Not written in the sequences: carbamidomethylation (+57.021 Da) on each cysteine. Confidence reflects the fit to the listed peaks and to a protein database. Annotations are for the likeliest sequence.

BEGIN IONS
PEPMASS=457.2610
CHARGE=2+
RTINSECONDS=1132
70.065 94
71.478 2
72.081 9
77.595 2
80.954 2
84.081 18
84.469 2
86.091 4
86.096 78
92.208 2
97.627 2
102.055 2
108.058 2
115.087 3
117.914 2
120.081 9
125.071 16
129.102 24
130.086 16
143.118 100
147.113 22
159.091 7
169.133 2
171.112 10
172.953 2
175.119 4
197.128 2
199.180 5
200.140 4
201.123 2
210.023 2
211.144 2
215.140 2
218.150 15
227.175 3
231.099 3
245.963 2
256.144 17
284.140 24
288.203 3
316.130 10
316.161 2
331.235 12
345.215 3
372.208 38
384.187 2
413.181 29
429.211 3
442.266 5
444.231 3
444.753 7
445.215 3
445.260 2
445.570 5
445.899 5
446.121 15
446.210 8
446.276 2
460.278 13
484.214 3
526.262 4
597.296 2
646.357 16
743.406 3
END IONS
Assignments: 147.113 y(1) +K | 218.150 y(2) +A | 331.235 y(3) +I | 460.278 y(4) +E | 646.357 y(5) +W | 743.406 y(6) +P | 372.208 y(6)++ | 171.112 b(2) +GL | 129.102 y(1)-H2O | 130.086 y(1)-NH3 | 200.140 y(2)-H2O | 201.123 y(2)-NH3 | 442.266 y(4)-H2O | 143.118 a(2) | 211.144 int. LP | 256.144 int. PW-CO | 284.140 int. PW | 316.130 int. WE | 413.181 int. PWE | 429.211 int. WEI | 526.262 int. LPWE | 70.065 imm P | 84.081 imm K-NH3 | 86.096 imm L/I | 102.055 imm E | 159.091 imm W
Matches:
- GLPWEIAK - 0.99
Modified residues: none; Elemental formula: C44H68N10O11; Precursor error: +0.6 ppm; Matched intensity: 80%; Observed mass: 912.507 Da; Order not shown by the fragments: G1-L2

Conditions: Peptides were generated by digestion with trypsin. Spectra were acquired by HCD fragmentation; the instrument was Q Exactive.